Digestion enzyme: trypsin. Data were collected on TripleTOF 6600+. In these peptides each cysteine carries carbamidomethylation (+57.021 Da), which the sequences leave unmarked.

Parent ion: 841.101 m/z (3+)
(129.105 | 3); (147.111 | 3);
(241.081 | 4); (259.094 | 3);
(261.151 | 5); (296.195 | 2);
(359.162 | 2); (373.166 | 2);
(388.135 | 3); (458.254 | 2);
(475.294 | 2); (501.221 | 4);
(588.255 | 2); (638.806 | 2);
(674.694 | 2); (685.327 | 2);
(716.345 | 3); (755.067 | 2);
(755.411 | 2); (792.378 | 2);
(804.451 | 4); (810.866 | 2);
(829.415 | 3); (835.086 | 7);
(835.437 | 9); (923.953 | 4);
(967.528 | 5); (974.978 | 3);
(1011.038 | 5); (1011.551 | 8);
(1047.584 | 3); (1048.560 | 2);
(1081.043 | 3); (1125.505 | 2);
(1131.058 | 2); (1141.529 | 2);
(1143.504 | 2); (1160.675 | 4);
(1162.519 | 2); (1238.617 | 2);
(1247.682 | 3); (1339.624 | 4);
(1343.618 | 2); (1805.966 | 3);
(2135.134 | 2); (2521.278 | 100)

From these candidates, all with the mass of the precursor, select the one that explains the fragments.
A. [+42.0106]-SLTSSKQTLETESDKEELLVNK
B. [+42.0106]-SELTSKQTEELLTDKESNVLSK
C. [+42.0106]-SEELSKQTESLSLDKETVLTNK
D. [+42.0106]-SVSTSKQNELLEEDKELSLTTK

C
Matched ions (b and y): 3 for A, 2 for B, 17 for C and 1 for D.

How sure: 0.99
Peak identities:
147.111: y1
241.081: b2-H2O
259.094: b2
261.151: y2
388.135: b3
458.254: y4-NH3
475.294: y4
501.221: b4
588.255: b5
716.345: b6
804.451: y7
835.086: p-H2O+++
835.437: p-NH3+++
923.953: b16++
967.528: y17++
1011.038: y18++
1047.584: y9
1131.058: b20++
1143.504: b10-H2O
1160.675: y10
1247.682: y11
1343.618: b12-H2O
1805.966: y16